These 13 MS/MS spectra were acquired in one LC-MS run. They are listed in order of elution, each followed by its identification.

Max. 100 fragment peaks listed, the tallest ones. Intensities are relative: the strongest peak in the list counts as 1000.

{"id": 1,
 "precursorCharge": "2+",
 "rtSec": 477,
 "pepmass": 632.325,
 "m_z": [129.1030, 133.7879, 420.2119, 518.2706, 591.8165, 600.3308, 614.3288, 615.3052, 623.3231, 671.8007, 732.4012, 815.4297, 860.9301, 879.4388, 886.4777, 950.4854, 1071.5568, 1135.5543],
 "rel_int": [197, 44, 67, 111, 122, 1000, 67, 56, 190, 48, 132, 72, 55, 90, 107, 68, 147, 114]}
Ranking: {"KGQAM[Oxidation]TIAANSR": "90%"}
Theoretical neutral mass: 1262.6401 Da; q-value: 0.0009; Neutral mass: 1262.635 Da
Ion assignments: precursor-64^2+ (600.3308), precursor-18^2+ (623.3231), y11-64 (1071.5568), y7 (732.4012), y11 (1135.5543), y5 (518.2706), y9-64 (886.4777), y8 (879.4388), y9 (950.4854), y6-17 (614.3288)

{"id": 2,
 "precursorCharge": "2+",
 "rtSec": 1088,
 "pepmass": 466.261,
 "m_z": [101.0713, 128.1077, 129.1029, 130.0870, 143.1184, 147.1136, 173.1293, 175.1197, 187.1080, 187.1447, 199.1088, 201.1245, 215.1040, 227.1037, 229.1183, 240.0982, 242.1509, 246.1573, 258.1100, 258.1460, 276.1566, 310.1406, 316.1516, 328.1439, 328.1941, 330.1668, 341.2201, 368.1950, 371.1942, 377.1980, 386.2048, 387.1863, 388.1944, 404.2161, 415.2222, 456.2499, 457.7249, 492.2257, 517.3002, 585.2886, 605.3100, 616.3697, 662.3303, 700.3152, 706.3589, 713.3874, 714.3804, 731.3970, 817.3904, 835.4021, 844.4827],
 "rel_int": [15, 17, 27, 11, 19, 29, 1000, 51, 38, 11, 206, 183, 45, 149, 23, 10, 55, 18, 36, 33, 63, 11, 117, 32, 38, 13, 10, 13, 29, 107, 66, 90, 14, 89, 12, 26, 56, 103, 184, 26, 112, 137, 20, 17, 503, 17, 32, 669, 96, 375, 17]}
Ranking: {"SLDVIQEK": "99%"}
Theoretical neutral mass: 930.5022 Da; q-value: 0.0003; Neutral mass: 930.507 Da
Ion assignments: a2 (173.1293), y6 (731.3970), y4 (517.3002), b2 (201.1245), y5 (616.3697), b3 (316.1516), y3-17 (387.1863), y3 (404.2161), y3-18 (386.2048), y2 (276.1566), int(IQ) (242.1509), int(DV) (215.1040), int(DV-28) (187.1080), int(QE) (258.1100), y2-18 (258.1460), y1 (147.1136), int(IQE) (371.1942), y1-18 (129.1029), int(DVIQ) (456.2499), int(LD) (229.1183), y7 (844.4827), y6-18 (713.3874), immonium Q (101.0713), b4 (415.2222), y1-17 (130.0870), int(VIQ) (341.2201), int(QE-18) (240.0982)

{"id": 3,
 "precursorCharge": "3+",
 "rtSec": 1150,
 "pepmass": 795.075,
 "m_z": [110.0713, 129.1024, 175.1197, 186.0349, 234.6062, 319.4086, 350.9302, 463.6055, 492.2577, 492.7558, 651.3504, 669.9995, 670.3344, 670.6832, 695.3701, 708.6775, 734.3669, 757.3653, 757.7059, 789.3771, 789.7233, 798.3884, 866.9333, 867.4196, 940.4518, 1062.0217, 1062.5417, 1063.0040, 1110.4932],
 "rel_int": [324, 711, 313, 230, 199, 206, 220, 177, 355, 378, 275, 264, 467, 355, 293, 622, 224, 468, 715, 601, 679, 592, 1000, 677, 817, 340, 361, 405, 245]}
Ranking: {"IFDKFHQAQLGDTVEEHGRR": "90%"}
Theoretical neutral mass: 2382.1829 Da; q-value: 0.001; Neutral mass: 2382.203 Da
Ion assignments: y15^2+ (866.9333), y16^2+ (940.4518), precursor-17^3+ (789.3771), y14^2+ (798.3884), y8^2+ iso1 (492.7558), y8^2+ (492.2577), y18^2+ (1062.0217), immonium H (110.0713), y1 (175.1197), b5 (651.3504), y13^2+ (734.3669)

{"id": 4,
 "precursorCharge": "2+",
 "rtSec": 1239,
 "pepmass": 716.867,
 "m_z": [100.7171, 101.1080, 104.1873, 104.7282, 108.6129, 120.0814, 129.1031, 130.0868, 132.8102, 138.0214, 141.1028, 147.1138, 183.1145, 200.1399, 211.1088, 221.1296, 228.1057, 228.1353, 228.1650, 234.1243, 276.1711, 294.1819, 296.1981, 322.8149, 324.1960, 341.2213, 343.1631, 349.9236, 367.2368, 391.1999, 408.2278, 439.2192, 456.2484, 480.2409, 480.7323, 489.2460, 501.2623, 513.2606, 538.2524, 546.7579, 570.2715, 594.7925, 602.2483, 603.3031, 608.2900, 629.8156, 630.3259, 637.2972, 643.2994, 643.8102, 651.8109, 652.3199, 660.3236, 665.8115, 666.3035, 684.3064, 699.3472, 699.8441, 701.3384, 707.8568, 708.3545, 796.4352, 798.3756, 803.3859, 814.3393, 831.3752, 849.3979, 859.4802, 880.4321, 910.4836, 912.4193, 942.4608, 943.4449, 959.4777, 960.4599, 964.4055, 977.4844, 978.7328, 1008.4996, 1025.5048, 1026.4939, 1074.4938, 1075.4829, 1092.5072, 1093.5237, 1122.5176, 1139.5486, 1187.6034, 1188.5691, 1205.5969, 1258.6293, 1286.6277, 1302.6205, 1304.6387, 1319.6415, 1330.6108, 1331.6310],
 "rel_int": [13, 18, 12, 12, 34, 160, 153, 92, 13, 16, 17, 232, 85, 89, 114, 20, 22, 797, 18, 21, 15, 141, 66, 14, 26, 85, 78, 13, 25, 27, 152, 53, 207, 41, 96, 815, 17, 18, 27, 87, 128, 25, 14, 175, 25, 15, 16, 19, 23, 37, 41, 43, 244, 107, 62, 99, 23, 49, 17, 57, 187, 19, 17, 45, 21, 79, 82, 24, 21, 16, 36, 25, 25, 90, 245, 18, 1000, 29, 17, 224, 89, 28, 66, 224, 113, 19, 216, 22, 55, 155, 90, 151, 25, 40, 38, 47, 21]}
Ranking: {"LNLDPSRNDNFK": "99%"}
Theoretical neutral mass: 1431.7106 Da; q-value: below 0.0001; Neutral mass: 1431.719 Da
Ion assignments: y8 (977.4844), y8^2+ (489.2460), b2 (228.1353), y8-17 (960.4599), y11^2+ (660.3236), y1 (147.1138), b9 (1025.5048), y9 (1092.5072), b10 (1139.5486), b4 (456.2484), precursor-17^2+ (708.3545), y10^2+ (603.3031), immonium F (120.0814), y10 (1205.5969), y1-18 (129.1031), y3 (408.2278), b11 (1286.6277), y2 (294.1819), b10^2+ (570.2715), b2-17 (211.1088), int(PSRNDN) (684.3064), y8-17^2+ (480.7323), y1-17 (130.0868), a11 (1258.6293), y8-18 (959.4777), a2 (200.1399), y9^2+ (546.7579), b3 (341.2213), int(NLD) (343.1631), y9-17 (1075.4829), precursor-18^2+ (707.8568), y10-17 (1188.5691), b4-17 (439.2192), y11-17^2+ (651.8109), y8-18^2+ (480.2409), y11 (1319.6415), b11^2+ (643.8102), y9-18 (1074.4938), y3-17 (391.1999), y9-17^2+ (538.2524), b3-17 (324.1960), y10-17^2+ (594.7925), y11-17 (1302.6205), y7 (880.4321), b10-17 (1122.5176), y5 (637.2972), b7 (796.4352), b9^2+ (513.2606), immonium K (101.1080), b8 (910.4836), y2-18 (276.1711)

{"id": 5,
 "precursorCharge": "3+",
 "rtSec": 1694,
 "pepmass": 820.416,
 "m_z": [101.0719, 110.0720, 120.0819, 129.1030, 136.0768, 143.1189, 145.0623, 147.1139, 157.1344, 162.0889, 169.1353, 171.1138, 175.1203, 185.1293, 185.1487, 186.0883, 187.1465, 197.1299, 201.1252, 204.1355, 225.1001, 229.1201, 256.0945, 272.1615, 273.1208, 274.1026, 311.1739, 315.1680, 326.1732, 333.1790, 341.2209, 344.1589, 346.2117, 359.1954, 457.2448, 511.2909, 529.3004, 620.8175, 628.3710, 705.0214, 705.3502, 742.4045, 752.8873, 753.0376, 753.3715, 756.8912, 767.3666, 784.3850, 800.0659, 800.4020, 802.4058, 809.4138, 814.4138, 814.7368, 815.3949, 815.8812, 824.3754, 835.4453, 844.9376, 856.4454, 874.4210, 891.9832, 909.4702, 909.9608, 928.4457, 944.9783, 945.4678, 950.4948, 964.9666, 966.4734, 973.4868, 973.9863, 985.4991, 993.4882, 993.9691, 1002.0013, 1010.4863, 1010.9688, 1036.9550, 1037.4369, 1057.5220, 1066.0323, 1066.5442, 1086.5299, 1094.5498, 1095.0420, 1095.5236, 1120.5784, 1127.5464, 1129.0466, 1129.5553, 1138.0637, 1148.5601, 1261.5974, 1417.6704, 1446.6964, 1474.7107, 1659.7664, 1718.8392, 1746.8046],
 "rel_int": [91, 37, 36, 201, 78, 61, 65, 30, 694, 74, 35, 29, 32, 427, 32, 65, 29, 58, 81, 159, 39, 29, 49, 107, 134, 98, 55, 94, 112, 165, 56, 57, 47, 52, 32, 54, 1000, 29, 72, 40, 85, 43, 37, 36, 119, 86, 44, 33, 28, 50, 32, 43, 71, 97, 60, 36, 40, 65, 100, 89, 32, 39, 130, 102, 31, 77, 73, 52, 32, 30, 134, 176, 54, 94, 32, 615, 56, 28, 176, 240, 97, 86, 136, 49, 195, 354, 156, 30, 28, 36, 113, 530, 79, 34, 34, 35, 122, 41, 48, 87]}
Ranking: {"ALSGQGGAEALREAYENNVPVEGK": "99%"}
Theoretical neutral mass: 2458.2088 Da; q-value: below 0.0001; Neutral mass: 2458.226 Da
Ion assignments: y5 (529.3004), a2 (157.1344), y19^2+ (1002.0013), y22^2+ (1138.0637), b2 (185.1293), y21^2+ iso1 (1095.0420), y1-18 (129.1030), y21^2+ (1094.5498), y18^2+ iso1 (973.9863), y3 (333.1790), y2 (204.1355), int(SGQ) (273.1208), y18^2+ (973.4868), y16^2+ (909.4702), y22-17^2+ (1129.5553), int(PVE) (326.1732), b3 (272.1615), y15^2+ (844.9376), precursor-17^3+ (814.7368), y20-17^2+ (1057.5220), y3-18 (315.1680), y19-17^2+ (993.4882), immonium Q (101.0719), y8 (856.4454), y20^2+ (1066.0323), int(LS) (201.1252), y10 (1148.5601), immonium Y (136.0768), y17^2+ (944.9783), y6 (628.3710), precursor-18^3+ (814.4138), int(SG) (145.0623), int(GQ) (186.0883), int(VP) (197.1299), b4-18 (311.1739), y9 (985.4991), y5-18 (511.2909), y14-18^2+ (800.4020), y7 (742.4045), y14^2+ (809.4138), y13^2+ (752.8873), y22-18^2+ (1129.0466), int(VP-28) (169.1353), y18-17^2+ (964.9666), b5 (457.2448), y1 (147.1139), b13^2+ (620.8175), int(VE) (229.1201)

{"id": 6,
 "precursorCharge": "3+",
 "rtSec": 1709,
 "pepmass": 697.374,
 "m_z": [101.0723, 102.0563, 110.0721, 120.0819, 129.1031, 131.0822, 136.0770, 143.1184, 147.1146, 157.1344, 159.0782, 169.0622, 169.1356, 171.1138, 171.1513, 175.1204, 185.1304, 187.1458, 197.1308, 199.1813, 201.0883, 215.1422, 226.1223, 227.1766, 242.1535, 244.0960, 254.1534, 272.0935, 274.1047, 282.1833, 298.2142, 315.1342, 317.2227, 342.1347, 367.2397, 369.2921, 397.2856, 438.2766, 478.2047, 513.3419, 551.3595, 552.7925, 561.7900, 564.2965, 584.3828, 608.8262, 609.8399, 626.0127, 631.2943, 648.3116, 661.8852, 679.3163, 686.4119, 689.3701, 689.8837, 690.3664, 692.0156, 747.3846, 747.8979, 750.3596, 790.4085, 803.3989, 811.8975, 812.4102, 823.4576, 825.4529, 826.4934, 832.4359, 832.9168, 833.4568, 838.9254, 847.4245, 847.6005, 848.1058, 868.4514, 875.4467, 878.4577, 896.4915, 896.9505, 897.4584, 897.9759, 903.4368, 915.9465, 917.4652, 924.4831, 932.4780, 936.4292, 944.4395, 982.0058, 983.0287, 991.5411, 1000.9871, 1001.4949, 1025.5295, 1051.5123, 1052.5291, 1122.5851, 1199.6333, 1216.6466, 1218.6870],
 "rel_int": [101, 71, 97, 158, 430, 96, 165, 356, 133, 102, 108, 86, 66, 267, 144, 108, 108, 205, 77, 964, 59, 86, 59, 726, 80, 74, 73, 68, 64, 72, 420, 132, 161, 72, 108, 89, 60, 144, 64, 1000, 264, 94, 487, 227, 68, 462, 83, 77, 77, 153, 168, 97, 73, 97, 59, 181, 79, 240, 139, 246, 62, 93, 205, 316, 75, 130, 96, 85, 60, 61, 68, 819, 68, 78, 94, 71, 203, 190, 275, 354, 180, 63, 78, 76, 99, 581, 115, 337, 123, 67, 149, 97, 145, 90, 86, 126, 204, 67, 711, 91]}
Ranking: {"LLAVAENYPQLKADQNFR": "99%"}
Theoretical neutral mass: 2089.0956 Da; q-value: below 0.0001; Neutral mass: 2089.100 Da
Ion assignments: a2 (199.1813), y14^2+ (847.4245), b2 (227.1766), y10 (1216.6466), y16^2+ (932.4780), y10^2+ (608.8262), b3 (298.2142), int(AV-28) (143.1184), y15^2+ iso1 (897.4584), y15^2+ (896.9505), int(AV) (171.1138), y6 (750.3596), y12^2+ (747.3846), y4 (564.2965), y13^2+ (811.8975), y7 (878.4577), y11^2+ (690.3664), b12-18^2+ (661.8852), immonium Y (136.0770), immonium F (120.0819), y8 (991.5411), int(AEN) (315.1342), int(LA) (185.1304), y1 (175.1204), int(LA-28) (157.1344), immonium Q (101.0723), y5 (679.3163), y13-17^2+ (803.3989), int(QL) (242.1535), int(EN) (244.0960), immonium E (102.0563), y14-17^2+ (838.9254), y10-17 (1199.6333), b4 (397.2856), int(AE) (201.0883), int(PQ) (226.1223)

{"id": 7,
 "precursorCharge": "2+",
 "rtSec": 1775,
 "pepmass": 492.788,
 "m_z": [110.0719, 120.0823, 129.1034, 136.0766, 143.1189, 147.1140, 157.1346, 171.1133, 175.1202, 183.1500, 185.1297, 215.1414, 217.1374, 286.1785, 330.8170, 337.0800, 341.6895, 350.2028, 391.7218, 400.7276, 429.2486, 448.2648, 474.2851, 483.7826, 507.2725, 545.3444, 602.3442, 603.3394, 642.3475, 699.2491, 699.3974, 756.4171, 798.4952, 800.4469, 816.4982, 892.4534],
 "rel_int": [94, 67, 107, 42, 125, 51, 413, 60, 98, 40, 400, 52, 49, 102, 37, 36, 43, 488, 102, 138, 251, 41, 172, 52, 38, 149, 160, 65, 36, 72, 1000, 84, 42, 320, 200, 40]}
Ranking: {"ALTPQWLR": "99%"}
Theoretical neutral mass: 983.5553 Da; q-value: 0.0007; Neutral mass: 983.561 Da
Ion assignments: y5 (699.3974), y5^2+ (350.2028), a2 (157.1346), b2 (185.1297), y6 (800.4469), y3 (474.2851), y4 (602.3442), y6^2+ (400.7276), b3 (286.1785), y6-18^2+ (391.7218), y1 (175.1202), int(LT) (215.1414), precursor-18^2+ (483.7826), y5-17^2+ (341.6895), y7-18^2+ (448.2648)

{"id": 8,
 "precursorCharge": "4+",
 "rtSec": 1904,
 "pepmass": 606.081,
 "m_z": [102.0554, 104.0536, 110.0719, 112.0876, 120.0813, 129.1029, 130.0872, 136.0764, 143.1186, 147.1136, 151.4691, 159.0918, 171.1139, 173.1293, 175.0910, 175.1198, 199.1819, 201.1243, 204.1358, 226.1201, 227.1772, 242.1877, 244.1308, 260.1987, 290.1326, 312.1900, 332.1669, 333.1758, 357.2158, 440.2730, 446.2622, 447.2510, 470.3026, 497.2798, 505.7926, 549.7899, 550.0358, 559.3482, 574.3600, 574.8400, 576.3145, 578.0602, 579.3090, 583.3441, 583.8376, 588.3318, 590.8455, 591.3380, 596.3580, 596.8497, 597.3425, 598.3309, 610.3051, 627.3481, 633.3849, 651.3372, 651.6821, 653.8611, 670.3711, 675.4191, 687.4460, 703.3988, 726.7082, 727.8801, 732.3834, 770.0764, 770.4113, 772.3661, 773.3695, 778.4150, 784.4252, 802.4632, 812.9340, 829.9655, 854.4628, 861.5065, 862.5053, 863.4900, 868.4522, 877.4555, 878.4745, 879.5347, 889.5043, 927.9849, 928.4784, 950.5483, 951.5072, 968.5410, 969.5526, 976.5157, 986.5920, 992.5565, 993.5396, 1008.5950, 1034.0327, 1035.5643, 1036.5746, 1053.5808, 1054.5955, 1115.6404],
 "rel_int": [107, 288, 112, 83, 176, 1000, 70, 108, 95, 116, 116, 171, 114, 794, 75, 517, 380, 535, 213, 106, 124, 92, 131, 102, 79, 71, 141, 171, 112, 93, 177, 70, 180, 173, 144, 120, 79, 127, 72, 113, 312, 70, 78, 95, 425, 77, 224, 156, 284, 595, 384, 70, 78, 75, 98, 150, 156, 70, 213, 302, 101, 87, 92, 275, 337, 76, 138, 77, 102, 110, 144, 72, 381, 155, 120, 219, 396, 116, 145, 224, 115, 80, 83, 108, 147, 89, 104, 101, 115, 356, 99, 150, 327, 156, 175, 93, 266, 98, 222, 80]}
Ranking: {"LLKDPTEGLDSHEALDKLLEGK": "99%"}
Theoretical neutral mass: 2420.2799 Da; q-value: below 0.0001; Neutral mass: 2420.295 Da
Ion assignments: y1-18 (129.1029), y15^2+ (812.9340), a2 (199.1819), y18^2+ (976.5157), y20^3+ (732.3834), b11-18^2+ (576.3145), y13^2+ (727.8801), b19-17^2+ (1036.5746), y16^2+ (877.4555), y2 (204.1358), y12^2+ (670.3711), b4 (470.3026), y4 (446.2622), y19^2+ (1034.0327), y3 (333.1758), y18^3+ (651.3372), y17^2+ iso1 (928.4784), y16-18^2+ (868.4522), y14^2+ (784.4252), y21^3+ iso1 (770.4113), y5 (559.3482), b2 (227.1772), b8 (854.4628), y1 (147.1136), y9-17 (969.5526), int(LKD) (357.2158), immonium H (110.0719), y17^2+ (927.9849), immonium E (102.0554), y6 (687.4460), y9 (986.5920), y10 (1115.6404), y21^3+ (770.0764), y7 (802.4632), y12^3+ (447.2510), y1-17 (130.0872)

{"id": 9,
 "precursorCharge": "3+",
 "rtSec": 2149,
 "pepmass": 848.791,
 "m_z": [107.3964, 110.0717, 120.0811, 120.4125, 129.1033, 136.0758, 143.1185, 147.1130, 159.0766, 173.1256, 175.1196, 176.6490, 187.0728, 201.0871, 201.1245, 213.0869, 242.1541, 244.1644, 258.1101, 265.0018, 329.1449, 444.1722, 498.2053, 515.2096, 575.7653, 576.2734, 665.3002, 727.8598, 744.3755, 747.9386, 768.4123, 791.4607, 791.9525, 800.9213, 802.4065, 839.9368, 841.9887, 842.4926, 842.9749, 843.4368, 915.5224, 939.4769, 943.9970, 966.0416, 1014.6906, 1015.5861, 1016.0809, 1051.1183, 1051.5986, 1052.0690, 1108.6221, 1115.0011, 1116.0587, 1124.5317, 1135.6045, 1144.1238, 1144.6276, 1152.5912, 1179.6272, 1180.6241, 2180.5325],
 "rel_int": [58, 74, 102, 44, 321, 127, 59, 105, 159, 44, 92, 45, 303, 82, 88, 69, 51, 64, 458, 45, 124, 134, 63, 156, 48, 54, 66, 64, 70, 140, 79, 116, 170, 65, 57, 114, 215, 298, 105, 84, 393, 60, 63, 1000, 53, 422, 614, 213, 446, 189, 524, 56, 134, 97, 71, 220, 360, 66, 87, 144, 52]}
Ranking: {"DAAADAVTFTSPRPTGQVALLSSLR": "90%"}
Theoretical neutral mass: 2543.3344 Da; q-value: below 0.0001; Neutral mass: 2543.351 Da
Ion assignments: y18^2+ (966.0416), y19^2+ iso1 (1016.0809), y21^2+ (1108.6221), b3 (258.1101), y19^2+ (1015.5861), y17^2+ (915.5224), y22^2+ iso1 (1144.6276), b2 (187.0728), y16^2+ iso1 (842.4926), y22^2+ (1144.1238), y16^2+ (841.9887), a2 (159.0766), b6 (515.2096), y14^2+ (747.9386), b5 (444.1722), b4 (329.1449), y15^2+ (791.4607), immonium F (120.0811), y1 (175.1196), int(VT) (201.1245), y23^2+ (1179.6272), y22-17^2+ (1135.6045)

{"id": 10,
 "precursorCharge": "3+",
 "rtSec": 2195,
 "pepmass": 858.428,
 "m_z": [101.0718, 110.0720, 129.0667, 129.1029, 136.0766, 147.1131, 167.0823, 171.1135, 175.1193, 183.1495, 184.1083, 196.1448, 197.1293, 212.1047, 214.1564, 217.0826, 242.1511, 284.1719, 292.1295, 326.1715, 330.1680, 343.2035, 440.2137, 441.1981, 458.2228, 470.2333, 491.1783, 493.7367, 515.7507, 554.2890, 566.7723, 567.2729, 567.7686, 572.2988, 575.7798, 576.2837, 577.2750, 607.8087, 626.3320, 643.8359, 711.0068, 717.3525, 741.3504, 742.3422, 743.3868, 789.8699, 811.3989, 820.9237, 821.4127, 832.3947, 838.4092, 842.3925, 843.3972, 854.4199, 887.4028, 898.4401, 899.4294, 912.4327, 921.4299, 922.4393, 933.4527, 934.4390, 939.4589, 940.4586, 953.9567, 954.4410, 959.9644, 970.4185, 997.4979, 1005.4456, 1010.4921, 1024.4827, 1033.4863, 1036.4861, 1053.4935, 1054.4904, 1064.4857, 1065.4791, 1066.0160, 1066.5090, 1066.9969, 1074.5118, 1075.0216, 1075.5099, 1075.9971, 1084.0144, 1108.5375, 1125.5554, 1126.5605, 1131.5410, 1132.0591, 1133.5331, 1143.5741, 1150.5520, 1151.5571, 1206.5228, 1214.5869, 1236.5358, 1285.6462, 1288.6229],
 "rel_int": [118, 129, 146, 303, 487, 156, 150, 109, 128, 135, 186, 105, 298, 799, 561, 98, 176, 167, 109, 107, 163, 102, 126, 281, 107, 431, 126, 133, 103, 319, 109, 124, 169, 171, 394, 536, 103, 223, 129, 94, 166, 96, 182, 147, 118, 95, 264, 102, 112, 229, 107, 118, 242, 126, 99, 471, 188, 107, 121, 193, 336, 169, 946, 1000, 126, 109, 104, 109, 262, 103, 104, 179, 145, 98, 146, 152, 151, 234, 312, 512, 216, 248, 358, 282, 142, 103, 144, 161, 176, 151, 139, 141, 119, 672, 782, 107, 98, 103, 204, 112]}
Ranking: {"ALRDNFDTPIAAYQVSGEYAMLK": "90%"}
Theoretical neutral mass: 2572.2632 Da; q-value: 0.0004; Neutral mass: 2572.262 Da
Ion assignments: immonium Y (136.0766), y8 (898.4401), b8 (933.4527), y10-18^2+ (554.2890), y1-18 (129.1029), y7 (811.3989), y9 (997.4979), b7 (832.3947), b11^2+ (607.8087), b12 (1285.6462), b10-17 (1126.5605), b10^2+ (572.2988), y10 (1125.5554), y1 (147.1131), y10-17 (1108.5375), b10 (1143.5741), immonium Q (101.0718), y11 (1288.6229), b8-18^2+ (458.2228), b15^2+ (838.4092), b9^2+ (515.7507), y15^2+ (820.9237)

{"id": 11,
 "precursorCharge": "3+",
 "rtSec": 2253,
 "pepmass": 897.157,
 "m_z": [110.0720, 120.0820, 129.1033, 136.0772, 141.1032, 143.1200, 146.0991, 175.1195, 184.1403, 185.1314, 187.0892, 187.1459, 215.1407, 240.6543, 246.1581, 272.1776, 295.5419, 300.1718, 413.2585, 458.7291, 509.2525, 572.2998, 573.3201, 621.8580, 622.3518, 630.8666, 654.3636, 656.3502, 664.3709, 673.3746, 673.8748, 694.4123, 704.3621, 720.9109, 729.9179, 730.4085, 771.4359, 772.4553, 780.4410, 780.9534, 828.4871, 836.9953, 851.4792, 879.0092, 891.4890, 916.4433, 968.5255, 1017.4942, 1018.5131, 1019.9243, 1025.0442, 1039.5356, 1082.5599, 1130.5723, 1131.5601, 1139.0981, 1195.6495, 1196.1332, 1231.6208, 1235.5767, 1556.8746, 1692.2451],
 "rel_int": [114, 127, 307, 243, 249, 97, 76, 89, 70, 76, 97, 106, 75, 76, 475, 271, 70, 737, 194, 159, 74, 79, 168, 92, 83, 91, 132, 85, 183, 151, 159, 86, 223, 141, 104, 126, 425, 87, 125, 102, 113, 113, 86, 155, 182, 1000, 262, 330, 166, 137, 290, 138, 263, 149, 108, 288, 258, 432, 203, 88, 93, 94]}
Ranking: {"LWLLDNPHRVTLTLTPDTELDAR": "99%"}
Theoretical neutral mass: 2688.4235 Da; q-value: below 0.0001; Neutral mass: 2688.449 Da
Ion assignments: y8 (916.4433), b2 (300.1718), y2 (246.1581), b13-18^2+ (771.4359), y9 (1017.4942), y18^2+ (1025.0442), y20^2+ (1139.0981), a2 (272.1776), y19^2+ (1082.5599), y21^2+ (1195.6495), y6 (704.3621), y11 (1231.6208), b3 (413.2585), b11-18^2+ (664.3709), precursor-17^3+ (891.4890), b9^2+ (573.3201), y8^2+ (458.7291), b11^2+ iso1 (673.8748), b15-17^2+ (879.0092), b11^2+ (673.3746), y10 (1130.5723), b12-18^2+ (720.9109), b13^2+ (780.4410), immonium H (110.0720), b14^2+ (836.9953), b14-17^2+ (828.4871), int(TL-28) (187.1459), b12^2+ (729.9179), y1 (175.1195), int(TL) (215.1407), y9^2+ (509.2525)

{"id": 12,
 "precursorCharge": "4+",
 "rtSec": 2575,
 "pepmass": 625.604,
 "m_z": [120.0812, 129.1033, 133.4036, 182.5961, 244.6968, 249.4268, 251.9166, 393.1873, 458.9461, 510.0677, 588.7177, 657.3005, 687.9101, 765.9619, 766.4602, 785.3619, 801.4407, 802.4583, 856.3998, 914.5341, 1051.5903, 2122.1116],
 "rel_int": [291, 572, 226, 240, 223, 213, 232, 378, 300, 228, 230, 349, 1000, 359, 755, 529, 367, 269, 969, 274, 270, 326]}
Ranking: {"YHDAVAQAIGVPILHIGDAVAAAVK": "90%"}
Theoretical neutral mass: 2498.3645 Da; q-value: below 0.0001; Neutral mass: 2498.387 Da
Ion assignments: y14^2+ (687.9101), b8 (856.3998), y1-18 (129.1033), b7 (785.3619), b7^2+ (393.1873), y9 (801.4407), y16^2+ (765.9619), b6 (657.3005), y14^3+ (458.9461), y10 (914.5341), y11 (1051.5903)

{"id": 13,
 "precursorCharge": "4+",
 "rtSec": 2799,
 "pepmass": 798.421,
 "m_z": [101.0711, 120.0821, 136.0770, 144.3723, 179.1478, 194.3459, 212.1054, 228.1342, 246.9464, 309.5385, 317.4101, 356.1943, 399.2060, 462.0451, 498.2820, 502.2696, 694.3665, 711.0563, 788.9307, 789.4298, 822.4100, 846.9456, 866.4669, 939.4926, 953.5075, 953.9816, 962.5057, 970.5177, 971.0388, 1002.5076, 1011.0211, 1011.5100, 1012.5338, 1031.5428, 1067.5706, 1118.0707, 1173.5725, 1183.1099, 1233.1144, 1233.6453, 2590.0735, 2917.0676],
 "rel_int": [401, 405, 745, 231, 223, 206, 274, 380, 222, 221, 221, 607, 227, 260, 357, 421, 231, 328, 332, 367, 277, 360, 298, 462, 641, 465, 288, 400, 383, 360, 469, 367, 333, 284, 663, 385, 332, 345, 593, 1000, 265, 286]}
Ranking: {"LNQIGTVTETLDTIEMAKQAAYTTVVSHR": "90%"}
Theoretical neutral mass: 3189.6340 Da; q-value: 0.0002; Neutral mass: 3189.655 Da
Ion assignments: immonium Y (136.0770), y19^2+ (1067.5706), y17^2+ (953.5075), b3 (356.1943), y22^2+ (1233.1144), y18^2+ (1011.0211), b9-17 (939.4926), immonium Q (101.0711), y20^2+ (1118.0707), b2 (228.1342), y18-17^2+ (1002.5076), y4 (498.2820), y21-18^2+ (1173.5725), y8 (962.5057), y22^3+ (822.4100), y3 (399.2060)

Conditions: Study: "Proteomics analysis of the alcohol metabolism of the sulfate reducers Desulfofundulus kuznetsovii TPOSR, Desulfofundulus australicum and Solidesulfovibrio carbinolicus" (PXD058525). Experimental condition: material: cells; genotype: wild type; treatment: electron donor: methanol; dose: 20 mM; medium: sulfate basal medium with cobalt and vitamin B12; time: mid-exponential phase. Protease: trypsin. Precursors were fragmented using HCD; instrument: Orbitrap Exploris 480.